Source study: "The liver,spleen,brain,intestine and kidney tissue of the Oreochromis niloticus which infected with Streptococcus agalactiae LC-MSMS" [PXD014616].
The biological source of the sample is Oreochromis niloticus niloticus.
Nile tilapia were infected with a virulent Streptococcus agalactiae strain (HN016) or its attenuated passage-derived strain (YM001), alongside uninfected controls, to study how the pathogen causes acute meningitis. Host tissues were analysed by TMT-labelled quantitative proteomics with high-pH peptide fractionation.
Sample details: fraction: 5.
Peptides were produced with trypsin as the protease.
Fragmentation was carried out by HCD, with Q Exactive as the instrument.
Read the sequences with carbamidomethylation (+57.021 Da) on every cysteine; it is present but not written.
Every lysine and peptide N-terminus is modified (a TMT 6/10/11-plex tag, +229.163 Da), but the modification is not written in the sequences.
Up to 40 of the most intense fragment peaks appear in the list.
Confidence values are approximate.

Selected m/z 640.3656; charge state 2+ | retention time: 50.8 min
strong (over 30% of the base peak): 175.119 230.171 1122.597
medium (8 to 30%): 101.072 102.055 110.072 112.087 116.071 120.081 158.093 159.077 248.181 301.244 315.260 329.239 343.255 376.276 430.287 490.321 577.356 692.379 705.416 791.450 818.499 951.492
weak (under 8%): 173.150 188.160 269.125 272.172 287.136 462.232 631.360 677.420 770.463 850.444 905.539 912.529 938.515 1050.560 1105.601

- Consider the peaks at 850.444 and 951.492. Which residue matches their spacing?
  Here the gap is 101.048, a match for threonine (T) with its residue mass of 101.048.

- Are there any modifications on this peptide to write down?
  No, none.

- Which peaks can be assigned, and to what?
  175.119: y_1; 462.232: y_4; 850.444: y_7; 951.492: y_8; 329.239: b_1; 430.287: b_2; 577.356: b_3; 705.416: b_4; 818.499: b_5; 905.539: b_6; 158.093: y_1-NH3; 287.136: y_2-NH3; 301.244: a_1; 677.420: a_4; 631.360: precursor-H2O^2+; 159.077: internal SA; 101.072: Q immonium; 102.055: E immonium; 112.087: R-NH3 immonium; 120.081: F immonium; 230.171: intact tag

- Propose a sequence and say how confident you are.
  VTFQLSAER
Confidence in the match: 99%
Next best: none

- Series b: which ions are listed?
  b1, b2, b3, b4, b5 and b6.

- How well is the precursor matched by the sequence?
  The theoretical value, m/z 640.3640, yields a relative error of +2.5 ppm.